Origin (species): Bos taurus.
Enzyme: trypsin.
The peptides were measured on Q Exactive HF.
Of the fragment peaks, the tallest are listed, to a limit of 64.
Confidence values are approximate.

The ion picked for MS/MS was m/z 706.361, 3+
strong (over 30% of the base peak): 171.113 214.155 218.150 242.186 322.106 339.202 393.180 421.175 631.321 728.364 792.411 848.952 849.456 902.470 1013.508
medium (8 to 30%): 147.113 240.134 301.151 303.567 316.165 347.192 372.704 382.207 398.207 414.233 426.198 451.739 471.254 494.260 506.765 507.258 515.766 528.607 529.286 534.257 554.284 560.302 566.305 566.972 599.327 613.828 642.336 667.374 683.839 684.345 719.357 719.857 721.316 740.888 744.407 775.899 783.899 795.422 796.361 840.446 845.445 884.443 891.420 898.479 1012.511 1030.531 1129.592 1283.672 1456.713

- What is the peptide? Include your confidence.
  AVC[+47.9847]VLKGDGPVQGTIHFEAK (prob. 0.90)

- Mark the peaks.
  - y1, 147.113
- y2, 218.150
- y3, 347.192
- y4, 494.260
- y5, 631.321
- y5^2, 316.165
- y6, 744.407
- y6^2, 372.704
- y7, 845.445
- y8, 902.470
- y8^2, 451.739
- y9, 1030.531
- y9^2, 515.766
- y10, 1129.592
- y11^2, 613.828
- y12, 1283.672
- y12^2, 642.336
- y14^2, 728.364
- y15^2, 792.411
- y16^2, 848.952
- y17^2, 898.479
- y17^3, 599.327
- b2, 171.113
- b3, 322.106
- b4, 421.175
- b5, 534.257
- b9, 891.420
- y9-18, 1012.511
- y9-17, 1013.508
- y9-18^2, 506.765
- y9-17^2, 507.258
- y14-18^2, 719.357
- y14-17^2, 719.857
- y15-17^2, 783.899
- y16-17^2, 840.446
- a4, 393.180
- internal LK, 242.186
- internal KGD, 301.151
- internal GPVQ, 382.207
- internal LKGD, 414.233
- y16^2 isotope, 849.456